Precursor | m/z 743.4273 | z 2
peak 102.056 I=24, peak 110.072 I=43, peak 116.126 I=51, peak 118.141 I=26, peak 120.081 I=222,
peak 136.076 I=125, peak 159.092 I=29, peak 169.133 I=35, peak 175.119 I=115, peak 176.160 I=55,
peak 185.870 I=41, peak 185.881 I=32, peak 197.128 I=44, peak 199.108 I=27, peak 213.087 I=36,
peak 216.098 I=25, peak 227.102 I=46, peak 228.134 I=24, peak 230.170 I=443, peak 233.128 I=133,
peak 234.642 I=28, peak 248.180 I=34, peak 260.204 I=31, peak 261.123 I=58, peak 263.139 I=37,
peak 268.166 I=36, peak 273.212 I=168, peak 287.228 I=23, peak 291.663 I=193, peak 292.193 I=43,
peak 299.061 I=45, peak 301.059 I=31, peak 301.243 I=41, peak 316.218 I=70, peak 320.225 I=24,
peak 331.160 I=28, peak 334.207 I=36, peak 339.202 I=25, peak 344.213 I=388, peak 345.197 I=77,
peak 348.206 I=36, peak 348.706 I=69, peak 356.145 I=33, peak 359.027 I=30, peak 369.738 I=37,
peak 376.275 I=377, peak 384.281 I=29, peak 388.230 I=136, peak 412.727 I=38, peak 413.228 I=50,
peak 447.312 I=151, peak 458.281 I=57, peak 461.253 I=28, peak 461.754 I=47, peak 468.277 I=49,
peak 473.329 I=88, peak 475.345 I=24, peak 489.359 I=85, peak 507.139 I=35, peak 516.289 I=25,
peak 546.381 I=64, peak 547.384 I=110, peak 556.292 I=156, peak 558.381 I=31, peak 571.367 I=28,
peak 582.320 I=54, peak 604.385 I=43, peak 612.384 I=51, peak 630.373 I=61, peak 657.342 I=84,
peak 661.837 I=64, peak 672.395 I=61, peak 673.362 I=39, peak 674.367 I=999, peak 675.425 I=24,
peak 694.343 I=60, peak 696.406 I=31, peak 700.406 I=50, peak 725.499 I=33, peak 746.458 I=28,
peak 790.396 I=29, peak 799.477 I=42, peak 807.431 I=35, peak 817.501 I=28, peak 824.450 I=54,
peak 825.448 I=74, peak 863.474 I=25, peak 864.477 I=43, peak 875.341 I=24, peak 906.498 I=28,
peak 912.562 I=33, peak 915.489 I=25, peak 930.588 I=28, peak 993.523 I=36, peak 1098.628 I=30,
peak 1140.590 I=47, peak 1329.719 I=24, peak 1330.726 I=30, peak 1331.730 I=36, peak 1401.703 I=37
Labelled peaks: 175.119 y1 | 388.230 y3 | 915.489 y8 | 345.197 b1 | 458.281 b2 | 571.367 b3 | 700.406 b4 | 799.477 b5 | 912.562 b6 | 1098.628 b8 | 102.056 imm(E) | 230.170 intact tag
Sequence: [TMT6plex]-DIIEVLADNVR [0.90]
Modified residues: a TMT 6/10/11-plex tag on the N-terminus | Mass error: -0.1 ppm | Backbone bonds with an ion: 8 of 10 | Measured neutral mass: 1484.840 Da | Order not shown by the fragments: A7-D8, N9-V10
Looks chimeric with: [TMT6plex]-AMFDLVPPEGSQDPINIR (3+, m/z 743.39): 612.384 y5 | 694.343 b4 | 807.431 b5 | 906.498 b6

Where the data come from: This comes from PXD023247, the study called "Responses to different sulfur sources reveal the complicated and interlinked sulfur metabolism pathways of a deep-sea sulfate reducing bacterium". The sample was sourced from Oceanidesulfovibrio marinus. Sample conditions: run type: fraction series; strain: CS1; material: cells. enzyme=trypsin. MS/MS on Q Exactive Plus, fragmentation by HCD.